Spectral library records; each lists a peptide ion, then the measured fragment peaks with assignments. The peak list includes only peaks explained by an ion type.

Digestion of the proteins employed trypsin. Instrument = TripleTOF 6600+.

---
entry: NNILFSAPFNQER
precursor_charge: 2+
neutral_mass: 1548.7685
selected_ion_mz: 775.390
mz: [229.094, 342.175, 602.320, 760.394, 861.431, 948.460, 1095.526, 1208.595]
int: [100, 96, 30, 30, 73, 60, 90, 15]
ion: ["b2", "b3", "b5", "b7", "y7", "y8", "y9", "y10"]
Est. probability: 99%